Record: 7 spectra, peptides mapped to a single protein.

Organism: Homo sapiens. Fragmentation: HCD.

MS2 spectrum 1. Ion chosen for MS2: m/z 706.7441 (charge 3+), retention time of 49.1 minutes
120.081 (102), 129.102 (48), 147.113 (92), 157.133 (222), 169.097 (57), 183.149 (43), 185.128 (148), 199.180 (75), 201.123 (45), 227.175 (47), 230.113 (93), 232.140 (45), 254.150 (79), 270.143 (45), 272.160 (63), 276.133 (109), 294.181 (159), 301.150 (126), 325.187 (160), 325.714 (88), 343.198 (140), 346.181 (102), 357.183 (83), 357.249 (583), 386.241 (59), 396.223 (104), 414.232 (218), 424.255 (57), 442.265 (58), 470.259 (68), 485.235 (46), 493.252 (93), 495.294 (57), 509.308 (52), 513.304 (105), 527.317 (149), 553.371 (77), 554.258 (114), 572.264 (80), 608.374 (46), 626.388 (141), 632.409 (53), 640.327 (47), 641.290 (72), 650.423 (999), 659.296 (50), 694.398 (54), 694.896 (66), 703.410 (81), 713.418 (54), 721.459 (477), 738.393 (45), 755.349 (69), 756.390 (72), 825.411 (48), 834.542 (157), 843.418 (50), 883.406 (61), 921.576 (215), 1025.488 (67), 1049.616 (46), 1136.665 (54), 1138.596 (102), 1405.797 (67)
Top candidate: AISAALVSPATSQSIAPPVPLK, probability 0.99
Peak annotations: y1 at 147.11, y3 at 357.25, y5 at 553.37, y6 at 650.42, y6++ at 325.71, y7 at 721.46, y8 at 834.54, y9 at 921.58, y11 at 1136.67, y14 at 1405.80, y14++ at 703.41, b2 at 185.13, b3 at 272.16, b4 at 343.20, b5 at 414.23, b6 at 527.32, b7 at 626.39, b8 at 713.42, y1-H2O at 129.10, y14-H2O++ at 694.40, y14-NH3++ at 694.90, b3-H2O at 254.15, b4-H2O at 325.19, b5-H2O at 396.22, b6-H2O at 509.31, b7-H2O at 608.37, a2 at 157.13, a5 at 386.24, int PA at 169.10, int IS at 201.12, int SAA at 230.11, int PAT at 270.14, int PPV at 294.18, int PATSQ at 485.24, int PATSQS at 572.26

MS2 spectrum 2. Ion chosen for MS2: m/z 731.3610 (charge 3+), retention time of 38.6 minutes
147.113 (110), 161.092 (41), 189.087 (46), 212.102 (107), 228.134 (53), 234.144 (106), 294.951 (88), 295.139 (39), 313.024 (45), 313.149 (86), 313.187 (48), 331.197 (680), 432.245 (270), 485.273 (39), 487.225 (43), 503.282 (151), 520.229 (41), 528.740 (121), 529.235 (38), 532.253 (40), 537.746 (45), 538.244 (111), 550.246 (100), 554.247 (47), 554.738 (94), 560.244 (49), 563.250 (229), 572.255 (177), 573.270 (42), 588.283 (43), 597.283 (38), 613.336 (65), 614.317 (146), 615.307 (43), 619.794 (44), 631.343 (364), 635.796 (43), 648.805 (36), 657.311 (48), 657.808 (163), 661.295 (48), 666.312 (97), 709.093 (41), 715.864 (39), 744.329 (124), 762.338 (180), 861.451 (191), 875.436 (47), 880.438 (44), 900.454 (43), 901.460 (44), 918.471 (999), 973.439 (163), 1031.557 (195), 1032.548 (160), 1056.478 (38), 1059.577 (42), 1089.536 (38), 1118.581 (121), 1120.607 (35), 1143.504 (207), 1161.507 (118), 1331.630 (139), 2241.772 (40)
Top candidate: TSSFHTTPNTSLGMVQATPSK, probability 0.99
Peak annotations: y1 at 147.11, y2 at 234.14, y3 at 331.20, y4 at 432.25, y5 at 503.28, y6 at 631.34, y8 at 861.45, y9 at 918.47, y10 at 1031.56, y11 at 1118.58, y14++ at 715.86, b2 at 189.09, b5 at 560.24, b6 at 661.30, b7 at 762.34, b9 at 973.44, b9++ at 487.23, b10++ at 537.75, b11 at 1161.51, b13 at 1331.63, b13++ at 666.31, y3-H2O at 313.19, y5-H2O at 485.27, y6-H2O at 613.34, y6-NH3 at 614.32, y9-H2O at 900.45, b7-H2O at 744.33, b10-H2O at 1056.48, b10-H2O++ at 528.74, b10-NH3++ at 529.24, b11-H2O at 1143.50, b11-H2O++ at 572.26, b13-H2O++ at 657.31, b13-NH3++ at 657.81, a2 at 161.09, a5 at 532.25, int PN at 212.10, int VQ at 228.13, int TPN-H2O at 295.14, int TPN at 313.15, y9-H2O M+1 at 901.46

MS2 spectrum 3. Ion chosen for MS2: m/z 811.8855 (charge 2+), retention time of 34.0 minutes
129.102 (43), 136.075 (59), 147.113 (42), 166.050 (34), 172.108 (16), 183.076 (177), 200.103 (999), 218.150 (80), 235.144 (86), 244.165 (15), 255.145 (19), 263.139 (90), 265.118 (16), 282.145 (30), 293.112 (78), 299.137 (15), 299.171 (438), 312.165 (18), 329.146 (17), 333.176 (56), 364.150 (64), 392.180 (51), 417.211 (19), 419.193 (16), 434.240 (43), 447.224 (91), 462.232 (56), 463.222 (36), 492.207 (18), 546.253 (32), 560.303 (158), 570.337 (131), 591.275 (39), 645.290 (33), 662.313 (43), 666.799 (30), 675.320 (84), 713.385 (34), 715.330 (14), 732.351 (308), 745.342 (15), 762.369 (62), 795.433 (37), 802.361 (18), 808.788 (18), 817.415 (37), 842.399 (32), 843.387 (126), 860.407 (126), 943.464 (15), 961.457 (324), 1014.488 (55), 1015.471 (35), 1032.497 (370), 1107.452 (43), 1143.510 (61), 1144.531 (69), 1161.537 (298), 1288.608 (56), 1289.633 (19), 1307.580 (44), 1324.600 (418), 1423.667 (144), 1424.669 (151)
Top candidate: AQVYEATQGDLNDAK, probability 0.99
Peak annotations: y1 at 147.11, y2 at 218.15, y3 at 333.18, y4 at 447.22, y5 at 560.30, y7 at 732.35, y8 at 860.41, y9 at 961.46, y10 at 1032.50, y11 at 1161.54, y12 at 1324.60, y13 at 1423.67, b2 at 200.10, b3 at 299.17, b4 at 462.23, b5 at 591.28, b6 at 662.31, y1-H2O at 129.10, y7-NH3 at 715.33, y8-H2O at 842.40, y8-NH3 at 843.39, y10-H2O at 1014.49, y10-NH3 at 1015.47, y12-NH3 at 1307.58, b2-NH3 at 183.08, b3-NH3 at 282.15, b6-NH3 at 645.29, a2 at 172.11, a4 at 434.24, int VY-CO at 235.14, int VY at 263.14, int YE-CO at 265.12, int YE at 293.11, int YEA at 364.15, int VYE at 392.18, imm Y at 136.08, y13 M+1 at 1424.67

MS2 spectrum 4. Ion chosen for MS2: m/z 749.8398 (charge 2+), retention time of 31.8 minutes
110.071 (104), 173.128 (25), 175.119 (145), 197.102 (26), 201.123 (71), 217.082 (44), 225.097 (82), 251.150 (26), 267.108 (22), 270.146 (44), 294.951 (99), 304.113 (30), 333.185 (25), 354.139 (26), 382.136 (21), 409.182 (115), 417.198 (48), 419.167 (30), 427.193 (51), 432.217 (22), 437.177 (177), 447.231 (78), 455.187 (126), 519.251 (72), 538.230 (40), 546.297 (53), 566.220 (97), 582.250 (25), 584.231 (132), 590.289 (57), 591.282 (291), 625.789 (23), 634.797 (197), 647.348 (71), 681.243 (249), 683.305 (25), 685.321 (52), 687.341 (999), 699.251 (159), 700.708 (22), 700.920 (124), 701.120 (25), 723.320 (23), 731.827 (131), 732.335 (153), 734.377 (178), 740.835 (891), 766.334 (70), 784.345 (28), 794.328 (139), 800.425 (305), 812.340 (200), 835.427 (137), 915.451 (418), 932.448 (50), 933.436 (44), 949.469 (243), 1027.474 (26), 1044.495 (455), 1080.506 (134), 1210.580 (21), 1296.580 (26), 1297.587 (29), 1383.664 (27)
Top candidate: ETSHEDLPASQER, probability 0.99
Peak annotations: y1 at 175.12, y3 at 432.22, y4 at 519.25, y5 at 590.29, y6 at 687.34, y7 at 800.43, y8 at 915.45, y9 at 1044.50, y10++ at 591.28, y11++ at 634.80, y12++ at 685.32, b4 at 455.19, b5 at 584.23, b6 at 699.25, b7 at 812.34, y9-NH3 at 1027.47, y11-H2O++ at 625.79, b4-H2O at 437.18, b5-H2O at 566.22, b6-H2O at 681.24, b7-H2O at 794.33, a4 at 427.19, a7 at 784.35, prec-H2O++ at 740.84, int SH-CO at 197.10, int SH at 225.10, int HE at 267.11, int SHE at 354.14, int HED at 382.14, imm H at 110.07

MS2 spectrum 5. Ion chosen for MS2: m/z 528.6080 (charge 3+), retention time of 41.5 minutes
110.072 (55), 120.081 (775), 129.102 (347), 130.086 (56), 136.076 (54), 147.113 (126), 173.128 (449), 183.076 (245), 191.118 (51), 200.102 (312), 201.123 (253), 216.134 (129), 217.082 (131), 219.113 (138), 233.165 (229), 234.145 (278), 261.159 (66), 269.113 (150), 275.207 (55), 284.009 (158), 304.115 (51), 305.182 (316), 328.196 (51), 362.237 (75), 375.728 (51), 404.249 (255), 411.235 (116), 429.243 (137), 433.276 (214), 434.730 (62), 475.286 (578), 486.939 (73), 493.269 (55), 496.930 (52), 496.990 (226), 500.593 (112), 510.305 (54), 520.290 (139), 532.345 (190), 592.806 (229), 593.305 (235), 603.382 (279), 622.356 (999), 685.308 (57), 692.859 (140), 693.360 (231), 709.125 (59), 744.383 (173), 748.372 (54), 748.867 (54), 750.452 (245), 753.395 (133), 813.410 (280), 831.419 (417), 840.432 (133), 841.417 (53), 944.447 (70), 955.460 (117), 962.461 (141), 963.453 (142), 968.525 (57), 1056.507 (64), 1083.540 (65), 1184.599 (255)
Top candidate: KAQTVTDSMFAVASK, probability 0.99
Peak annotations: y1 at 147.11, y2 at 234.15, y3 at 305.18, y4 at 404.25, y5 at 475.29, y6 at 622.36, y7 at 753.40, y8 at 840.43, y9 at 955.46, y10 at 1056.51, b3 at 328.20, b4 at 429.24, b7 at 744.38, b8 at 831.42, b9 at 962.46, y1-H2O at 129.10, y1-NH3 at 130.09, y2-H2O at 216.13, b4-H2O at 411.24, b5-H2O at 510.31, b8-H2O at 813.41, b9-H2O at 944.45, int TV-CO at 173.13, int FA-CO at 191.12, int AQ at 200.10, int TV at 201.12, int TD at 217.08, int FA at 219.11, int TDS at 304.12, imm F at 120.08

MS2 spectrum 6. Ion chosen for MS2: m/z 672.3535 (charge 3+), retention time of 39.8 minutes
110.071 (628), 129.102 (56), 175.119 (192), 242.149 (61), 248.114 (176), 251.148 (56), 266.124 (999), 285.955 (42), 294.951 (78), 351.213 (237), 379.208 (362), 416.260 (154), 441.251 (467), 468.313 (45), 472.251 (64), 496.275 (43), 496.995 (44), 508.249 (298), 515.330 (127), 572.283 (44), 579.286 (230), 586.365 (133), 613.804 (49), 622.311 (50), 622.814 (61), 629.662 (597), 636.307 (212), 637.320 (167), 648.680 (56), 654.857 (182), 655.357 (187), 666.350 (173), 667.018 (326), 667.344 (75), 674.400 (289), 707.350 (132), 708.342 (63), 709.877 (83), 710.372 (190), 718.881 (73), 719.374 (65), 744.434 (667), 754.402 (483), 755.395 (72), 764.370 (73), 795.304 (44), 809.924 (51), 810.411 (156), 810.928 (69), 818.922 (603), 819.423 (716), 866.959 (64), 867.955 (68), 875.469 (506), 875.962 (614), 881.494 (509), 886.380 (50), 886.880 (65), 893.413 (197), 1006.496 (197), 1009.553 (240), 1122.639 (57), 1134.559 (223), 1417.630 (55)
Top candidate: AGHLEAQGELQHASAVLQR, probability 0.99
Peak annotations: y1 at 175.12, y3 at 416.26, y4 at 515.33, y5 at 586.37, y7 at 744.43, y8 at 881.49, y8++ at 441.25, y9 at 1009.55, y10 at 1122.64, y12++ at 654.86, y13++ at 718.88, y14++ at 754.40, y15++ at 818.92, y16++ at 875.47, y17+++ at 629.66, b3 at 266.12, b4 at 379.21, b5 at 508.25, b6 at 579.29, b7 at 707.35, b8 at 764.37, b9 at 893.41, b10 at 1006.50, b11 at 1134.56, b12++ at 636.31, y9-H2O++ at 496.28, y13-H2O++ at 709.88, y13-NH3++ at 710.37, y15-H2O++ at 809.92, y15-NH3++ at 810.41, y16-NH3++ at 866.96, b3-H2O at 248.11, a4 at 351.21, prec-H2O+++ at 666.35, int LQ at 242.15, int HL at 251.15, imm H at 110.07, y12++ M+1 at 655.36, y15++ M+1 at 819.42

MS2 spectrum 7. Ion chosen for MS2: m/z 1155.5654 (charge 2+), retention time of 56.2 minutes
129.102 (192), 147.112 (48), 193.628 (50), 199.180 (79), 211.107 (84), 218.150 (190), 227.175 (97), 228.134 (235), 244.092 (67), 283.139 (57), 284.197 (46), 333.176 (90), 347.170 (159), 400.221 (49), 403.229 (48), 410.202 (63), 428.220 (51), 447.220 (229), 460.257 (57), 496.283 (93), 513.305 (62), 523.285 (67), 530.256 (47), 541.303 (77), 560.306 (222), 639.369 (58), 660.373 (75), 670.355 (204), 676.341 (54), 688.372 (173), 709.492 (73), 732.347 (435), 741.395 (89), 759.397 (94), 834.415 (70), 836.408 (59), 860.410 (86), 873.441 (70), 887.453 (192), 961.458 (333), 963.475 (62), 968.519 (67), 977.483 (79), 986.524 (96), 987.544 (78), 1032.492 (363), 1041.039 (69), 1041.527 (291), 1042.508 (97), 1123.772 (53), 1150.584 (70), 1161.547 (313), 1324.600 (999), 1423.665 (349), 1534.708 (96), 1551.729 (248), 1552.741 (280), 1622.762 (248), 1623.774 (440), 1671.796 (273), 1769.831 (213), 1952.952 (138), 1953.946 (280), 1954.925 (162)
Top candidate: LLGEGAFAQVYEATQGDLNDAK, probability 0.99
Peak annotations: y1 at 147.11, y2 at 218.15, y3 at 333.18, y4 at 447.22, y5 at 560.31, y7 at 732.35, y8 at 860.41, y9 at 961.46, y10 at 1032.49, y11 at 1161.55, y12 at 1324.60, y13 at 1423.67, y14 at 1551.73, y15 at 1622.76, y16 at 1769.83, b2 at 227.18, b3 at 284.20, b6 at 541.30, b7 at 688.37, b8 at 759.40, b9 at 887.45, b10 at 986.52, y1-H2O at 129.10, y14-NH3 at 1534.71, b6-H2O at 523.29, b7-H2O at 670.36, b8-H2O at 741.40, b10-H2O at 968.52, a2 at 199.18, a6 at 513.31, a7 at 660.37, int QV at 228.13, int GEG at 244.09, int FAQ at 347.17, y14 M+1 at 1552.74, y15 M+1 at 1623.77

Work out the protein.
Mitotic checkpoint serine/threonine-protein kinase BUB1 (BUB1, O43683).

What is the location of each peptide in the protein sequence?
AGHLEAQGELQHASAVLQR (106-124), ETSHEDLPASQER (305-317), AISAALVSPATSQSIAPPVPLK (368-389), KAQTVTDSMFAVASK (389-403), TSSFHTTPNTSLGMVQATPSK (435-455), LLGEGAFAQVYEATQGDLNDAK (792-813), AQVYEATQGDLNDAK (799-813).

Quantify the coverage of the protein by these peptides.
A total of 111 of 1085 residues (10%).